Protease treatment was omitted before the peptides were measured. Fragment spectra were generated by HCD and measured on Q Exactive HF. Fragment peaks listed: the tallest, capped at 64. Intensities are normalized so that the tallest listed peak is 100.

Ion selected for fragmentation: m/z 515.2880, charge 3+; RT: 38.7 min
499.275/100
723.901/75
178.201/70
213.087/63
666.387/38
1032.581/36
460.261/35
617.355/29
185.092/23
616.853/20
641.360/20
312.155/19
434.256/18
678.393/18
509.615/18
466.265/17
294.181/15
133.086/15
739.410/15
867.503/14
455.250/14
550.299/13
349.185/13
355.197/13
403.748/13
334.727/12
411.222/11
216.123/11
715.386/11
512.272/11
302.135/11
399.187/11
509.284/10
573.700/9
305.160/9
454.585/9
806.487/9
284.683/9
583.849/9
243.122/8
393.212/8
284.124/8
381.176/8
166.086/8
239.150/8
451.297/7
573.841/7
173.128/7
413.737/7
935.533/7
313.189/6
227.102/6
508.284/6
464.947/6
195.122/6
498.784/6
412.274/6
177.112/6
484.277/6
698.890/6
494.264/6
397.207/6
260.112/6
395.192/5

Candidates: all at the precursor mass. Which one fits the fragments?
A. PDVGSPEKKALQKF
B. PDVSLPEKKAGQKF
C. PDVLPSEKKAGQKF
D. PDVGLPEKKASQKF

Pick B, PDVSLPEKKAGQKF.

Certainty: 99%
Peak assignments: 723.90 (y13^2), 213.09 (b2), 666.39 (y12^2), 1032.58 (y9), 617.36 (y11^2+i), 185.09 (a2), 616.85 (y11^2), 312.16 (b3), 678.39 (y6), 509.62 (prec-NH3^3), 294.18 (y2), 550.30 (y5), 355.20 (int(PEK)), 403.75 (y7^2), 715.39 (y13-NH3^2), 512.27 (b5), 302.14 (int(DVS)), 399.19 (b4), 509.28 (prec-H2O^3), 806.49 (y7), 284.12 (int(DVS-H2O)), 381.18 (b4-H2O), 166.09 (y1), 935.53 (y8), 227.10 (int(PE)), 508.28 (y9-NH3^2), 484.28 (a5), 494.26 (b5-H2O)